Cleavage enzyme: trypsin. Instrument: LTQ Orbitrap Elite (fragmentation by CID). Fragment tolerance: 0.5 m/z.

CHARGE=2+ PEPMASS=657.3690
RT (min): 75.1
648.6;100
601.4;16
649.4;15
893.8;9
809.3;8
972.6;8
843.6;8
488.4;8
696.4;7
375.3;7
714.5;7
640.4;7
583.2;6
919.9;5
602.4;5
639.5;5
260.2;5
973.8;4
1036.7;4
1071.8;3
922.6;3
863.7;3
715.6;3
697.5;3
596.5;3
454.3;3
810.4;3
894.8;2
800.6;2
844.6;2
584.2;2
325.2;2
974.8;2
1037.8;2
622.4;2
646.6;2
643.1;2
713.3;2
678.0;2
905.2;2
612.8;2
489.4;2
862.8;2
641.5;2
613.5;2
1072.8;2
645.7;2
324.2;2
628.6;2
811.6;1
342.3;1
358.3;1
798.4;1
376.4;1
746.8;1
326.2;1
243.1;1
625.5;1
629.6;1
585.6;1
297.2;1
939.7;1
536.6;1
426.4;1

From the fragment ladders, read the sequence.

The precursor is at m/z 657.3690, its charge is 2+, and its neutral mass is 1312.723 Da.

The y ions, taken from the C-terminus, build up from water plus a proton (19.018):
y2 260.2: +241.2 = possibly K/Q + L/I (order not shown)
y3 375.3: +115.1 = D
y4 488.4: +113.1 = L/I
y5 601.4: +113.0 = L/I
y6 714.5: +113.1 = L/I
y7 843.6: +129.1 = E
y8 972.6: +129.0 = E
y9 1071.8: +99.2 = V
Gap from the last y ion to MH+: 241.9 = possibly E + L/I, or K/Q + N (order not shown)

These singly charged ions give only part of the sequence: [241.9]VEELLLD[241.2]. L stands for leucine or isoleucine, which have the same mass.

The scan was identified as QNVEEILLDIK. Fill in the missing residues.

Gap 241.9 -> QN (242.102)
Gap 241.2 -> IK (241.179)
Whole peptide: calculated 1312.724 Da, measured 1312.723.

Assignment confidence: 99%
Annotated peaks:
m/z 648.6: parent-H2O²⁺
m/z 601.4: y5
m/z 972.6: y8
m/z 843.6: y7
m/z 488.4: y4
m/z 696.4: b6-NH3
m/z 375.3: y3
m/z 714.5: y6
m/z 583.2: b5-NH3
m/z 602.4: y5 isotope
m/z 260.2: y2
m/z 973.8: y8 isotope
m/z 1036.7: b9-H2O
m/z 1071.8: y9
m/z 922.6: b8-NH3
m/z 715.6: y6 isotope
m/z 454.3: b4-NH3
m/z 844.6: y7 isotope
m/z 584.2: b5-NH3 isotope
m/z 325.2: b3-NH3
m/z 1037.8: b9-H2O isotope
m/z 489.4: y4 isotope
m/z 1072.8: y9 isotope
m/z 376.4: y3 isotope